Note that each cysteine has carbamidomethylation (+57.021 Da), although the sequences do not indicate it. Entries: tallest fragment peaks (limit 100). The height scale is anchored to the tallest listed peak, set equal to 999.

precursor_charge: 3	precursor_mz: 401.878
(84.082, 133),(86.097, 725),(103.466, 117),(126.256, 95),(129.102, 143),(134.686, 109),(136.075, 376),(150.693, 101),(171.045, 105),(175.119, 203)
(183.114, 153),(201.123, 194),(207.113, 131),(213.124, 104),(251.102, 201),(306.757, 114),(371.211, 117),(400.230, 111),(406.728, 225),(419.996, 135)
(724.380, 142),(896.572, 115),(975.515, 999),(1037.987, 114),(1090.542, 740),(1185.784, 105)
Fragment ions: y1+ 175.12 | y3+ 400.23 | y6++ 371.21 | y7++ 406.73 | y8+ 975.52 | y9+ 1090.54 | y6-NH3+ 724.38 | a2+ 201.12 | imm(L/I) 86.10 | imm(Y) 136.08
Shortlist:
1. LDYAGQRPQR - confident
Calculated monoisotopic mass: 1202.6156 Da | Matched intensity: 66% | Source protein: RRM domain-containing protein (BJF96_g4806, A0A2J8C4H8) | Residues: 409-418 | Measured neutral mass: 1202.612 Da

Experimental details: Organism(s): Verticillium dahliae JR2. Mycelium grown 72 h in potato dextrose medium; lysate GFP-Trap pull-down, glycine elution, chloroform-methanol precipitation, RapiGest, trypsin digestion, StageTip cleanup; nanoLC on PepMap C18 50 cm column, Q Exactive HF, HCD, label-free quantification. Conditions of this sample: strain: JR2; material: mycelium; medium: potato dextrose medium; time: 72 h growth; extract: GFP-Trap affinity pull-down. The proteins were cleaved with trypsin. The measurements were made on Q Exactive HF. Fragment peaks have been charge-reduced to 1+ wherever their charge could be determined.